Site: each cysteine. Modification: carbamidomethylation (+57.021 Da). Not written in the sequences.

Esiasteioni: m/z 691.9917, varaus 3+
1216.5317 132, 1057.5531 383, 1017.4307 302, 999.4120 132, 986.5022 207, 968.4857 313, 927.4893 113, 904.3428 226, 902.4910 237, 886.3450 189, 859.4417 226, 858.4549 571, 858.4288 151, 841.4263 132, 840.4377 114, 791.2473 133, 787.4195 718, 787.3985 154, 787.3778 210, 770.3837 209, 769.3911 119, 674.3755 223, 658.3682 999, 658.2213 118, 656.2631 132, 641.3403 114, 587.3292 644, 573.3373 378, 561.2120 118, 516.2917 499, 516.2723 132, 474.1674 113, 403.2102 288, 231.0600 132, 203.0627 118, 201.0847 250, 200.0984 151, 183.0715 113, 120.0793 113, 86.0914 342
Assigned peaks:
y3 403.2102
y4 516.2917
y5 587.3292
y6 658.3682
y7 787.3985
y8 858.4549
y9 986.5022
y10 1057.5531
b2 231.0600
b7 791.2473
b8 904.3428
b9 1017.4307
b11 1216.5317
y6-NH3 641.3403
y7-H2O 769.3911
y7-NH3 770.3837
y8-H2O 840.4377
y8-NH3 841.4263
y9-H2O 968.4857
b6-H2O 658.2213
b8-H2O 886.3450
b9-H2O 999.4120
a2 203.0627
int N(deam)GWD 474.1674
Proposed peptides: {"DDSN(deam)GWDLLAQAEAALNNR": "probable, 90%"}
Mods: deamidation on N4
Chemical formula: C86H132N26O34
Theoretical neutral mass: 2072.9399 Da
Mass error: +6.4 ppm
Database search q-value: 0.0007
Order taken from the database: S3-D7, N17-R19

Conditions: This one is from Escherichia coli. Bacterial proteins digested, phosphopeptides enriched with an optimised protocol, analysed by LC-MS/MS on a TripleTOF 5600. The sample: extract: phosphopeptide enrichment. Digestion of the proteins employed trypsin. Acquisition instrument: TripleTOF 5600.